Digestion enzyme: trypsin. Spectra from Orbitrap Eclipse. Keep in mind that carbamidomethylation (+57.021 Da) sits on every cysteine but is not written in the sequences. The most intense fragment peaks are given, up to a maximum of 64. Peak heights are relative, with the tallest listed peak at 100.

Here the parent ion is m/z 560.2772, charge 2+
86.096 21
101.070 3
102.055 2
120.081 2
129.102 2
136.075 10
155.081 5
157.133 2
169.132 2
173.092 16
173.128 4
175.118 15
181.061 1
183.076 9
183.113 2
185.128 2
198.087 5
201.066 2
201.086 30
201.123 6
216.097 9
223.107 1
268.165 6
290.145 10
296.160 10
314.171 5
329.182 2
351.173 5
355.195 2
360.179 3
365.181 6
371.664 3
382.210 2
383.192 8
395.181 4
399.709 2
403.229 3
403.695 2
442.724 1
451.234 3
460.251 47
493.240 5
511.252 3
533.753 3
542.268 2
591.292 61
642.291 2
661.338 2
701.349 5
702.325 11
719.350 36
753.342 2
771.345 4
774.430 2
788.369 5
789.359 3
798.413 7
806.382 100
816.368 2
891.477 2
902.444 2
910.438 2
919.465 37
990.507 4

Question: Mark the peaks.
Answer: y1 = 175.118, y2 = 290.145, y3 = 403.229, y4 = 460.251, y5 = 591.292, y6 = 719.350, y6++ = 360.179, y7 = 806.382, y7++ = 403.695, y8 = 919.465, y9 = 990.507, b2 = 201.086, b3 = 314.171, y6-NH3 = 702.325, y6-H2O++ = 351.173, y7-H2O = 788.369, y7-NH3 = 789.359, y7-NH3++ = 395.181, y8-NH3 = 902.444, y8-H2O++ = 451.234, b2-H2O = 183.076, b3-H2O = 296.160, b4-H2O = 383.192, b5-H2O = 511.252, b6-H2O = 642.291, a1 = 102.055, a2 = 173.092, int(AL-CO) = 157.133, int(LS-CO) = 173.128, int(LS-H2O) = 183.113, int(AL) = 185.128, int(SQ-H2O) = 198.087, int(LS) = 201.123, int(SQ) = 216.097, int(LSQ) = 329.182, imm(L/I) = 86.096, imm(Q) = 101.070

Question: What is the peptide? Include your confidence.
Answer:
1) EALSQMGIDR, probability 99%